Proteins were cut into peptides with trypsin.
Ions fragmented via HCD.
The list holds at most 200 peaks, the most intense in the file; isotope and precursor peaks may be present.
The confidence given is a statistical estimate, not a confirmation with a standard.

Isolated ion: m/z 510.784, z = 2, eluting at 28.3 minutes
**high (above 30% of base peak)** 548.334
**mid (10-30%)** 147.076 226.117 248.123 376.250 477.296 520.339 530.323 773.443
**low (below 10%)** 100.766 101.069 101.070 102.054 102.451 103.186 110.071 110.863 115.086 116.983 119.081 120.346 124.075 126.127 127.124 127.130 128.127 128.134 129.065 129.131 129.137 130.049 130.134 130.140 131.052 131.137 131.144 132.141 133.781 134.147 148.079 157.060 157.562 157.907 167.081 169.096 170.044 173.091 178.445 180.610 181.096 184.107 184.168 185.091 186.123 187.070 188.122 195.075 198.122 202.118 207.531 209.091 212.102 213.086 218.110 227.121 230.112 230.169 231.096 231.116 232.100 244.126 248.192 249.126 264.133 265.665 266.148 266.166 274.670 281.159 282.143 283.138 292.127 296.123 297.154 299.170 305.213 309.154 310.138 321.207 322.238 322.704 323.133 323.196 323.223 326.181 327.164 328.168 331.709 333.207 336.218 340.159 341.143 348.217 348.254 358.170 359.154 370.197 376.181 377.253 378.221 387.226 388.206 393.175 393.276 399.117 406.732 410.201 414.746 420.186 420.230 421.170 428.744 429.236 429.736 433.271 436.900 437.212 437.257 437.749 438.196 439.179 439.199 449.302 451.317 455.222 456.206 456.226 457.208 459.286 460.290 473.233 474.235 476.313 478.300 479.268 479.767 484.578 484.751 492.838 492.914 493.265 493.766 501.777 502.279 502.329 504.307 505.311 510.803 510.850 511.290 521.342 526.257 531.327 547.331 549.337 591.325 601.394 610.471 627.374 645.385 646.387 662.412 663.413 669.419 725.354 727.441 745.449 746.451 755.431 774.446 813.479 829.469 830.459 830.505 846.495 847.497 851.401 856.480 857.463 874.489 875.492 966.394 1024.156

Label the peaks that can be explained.
147.076 y1
248.123 y2
376.181 y3
473.233 y4
376.250 b1
477.296 b2
548.334 b3
645.385 b4
773.443 b5
874.489 b6
129.065 y1-H2O
230.112 y2-H2O
231.096 y2-NH3
358.170 y3-H2O
359.154 y3-NH3
455.222 y4-H2O
456.206 y4-NH3
526.257 y5-H2O
459.286 b2-H2O
530.323 b3-H2O
627.374 b4-H2O
755.431 b5-H2O
856.480 b6-H2O
857.463 b6-NH3
348.254 a1
449.302 a2
520.339 a3
745.449 a5
846.495 a6
501.777 prec-H2O++
169.096 int. AP
173.091 int. TA
198.122 int. PQ-CO
226.117 int. PQ
297.154 int. APQ
309.154 int. PQT-H2O
327.164 int. PQT
101.070 imm Q
305.213 cleaved tag
126.127 reporter
127.124 reporter
127.130 reporter
128.127 reporter
128.134 reporter
129.131 reporter
129.137 reporter
130.134 reporter
130.140 reporter
131.137 reporter
131.144 reporter
132.141 reporter
134.147 reporter
148.079 y1 13C
227.121 int. PQ 13C
231.116 y2-H2O 13C
232.100 y2-NH3 13C
249.126 y2 13C
328.168 int. PQT 13C
377.253 b1 13C
456.226 y4-H2O 13C
457.208 y4-NH3 13C
460.290 b2-H2O 13C
474.235 y4 13C
478.300 b2 13C
502.279 prec-H2O++ 13C
521.342 a3 13C
531.327 b3-H2O 13C
549.337 b3 13C
646.387 b4 13C
746.451 a5 13C
774.446 b5 13C
847.497 a6 13C
875.492 b6 13C

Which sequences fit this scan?
[TMTpro]-ATAPQTQ
Match confidence: firm, 99%

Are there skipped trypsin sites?
No, none.

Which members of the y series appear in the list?
y1, y2, y3 and y4.

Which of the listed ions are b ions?
b1, b2, b3, b4, b5 and b6.